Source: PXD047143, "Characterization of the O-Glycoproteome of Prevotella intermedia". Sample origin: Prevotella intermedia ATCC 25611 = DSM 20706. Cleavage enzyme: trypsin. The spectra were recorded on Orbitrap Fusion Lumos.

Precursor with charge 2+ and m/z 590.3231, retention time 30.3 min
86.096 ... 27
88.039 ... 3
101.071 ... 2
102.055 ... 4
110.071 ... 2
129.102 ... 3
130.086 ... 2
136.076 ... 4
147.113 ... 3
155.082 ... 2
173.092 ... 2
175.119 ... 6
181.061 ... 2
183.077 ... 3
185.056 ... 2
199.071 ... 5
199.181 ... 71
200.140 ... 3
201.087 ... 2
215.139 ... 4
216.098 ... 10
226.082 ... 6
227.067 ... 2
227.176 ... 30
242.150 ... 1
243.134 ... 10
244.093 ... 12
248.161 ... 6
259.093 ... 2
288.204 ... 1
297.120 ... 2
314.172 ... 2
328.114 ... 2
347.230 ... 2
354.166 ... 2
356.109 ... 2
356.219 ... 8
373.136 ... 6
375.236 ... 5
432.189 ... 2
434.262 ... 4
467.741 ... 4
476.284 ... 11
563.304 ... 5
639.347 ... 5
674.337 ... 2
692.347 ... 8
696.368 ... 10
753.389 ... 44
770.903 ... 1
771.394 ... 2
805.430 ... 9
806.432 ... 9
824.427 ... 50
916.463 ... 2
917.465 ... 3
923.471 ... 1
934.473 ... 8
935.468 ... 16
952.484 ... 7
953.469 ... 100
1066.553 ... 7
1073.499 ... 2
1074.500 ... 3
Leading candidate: IIQ[Deamidated]AGGYTSIR - very high, 99%
Formula: C52H86N14O17; Explained intensity: 72%; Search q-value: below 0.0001; Precursor neutral mass: 1178.632 Da; Stretches of unproven order: none
Fragment ions:
86.10 → immonium L/I
136.08 → immonium Y
173.09 → int. Q[Deamidated]A-28
175.12 → y1
199.18 → a2
201.09 → int. Q[Deamidated]A
215.14 → int. IQ[Deamidated]-28
227.18 → b2
243.13 → int. IQ[Deamidated]
288.20 → y2
314.17 → int. IQ[Deamidated]A
356.22 → b3
375.24 → y3
476.28 → y4
639.35 → y5
696.37 → y6
753.39 → y7
824.43 → y8
935.47 → y9-18
953.47 → y9
1066.55 → y10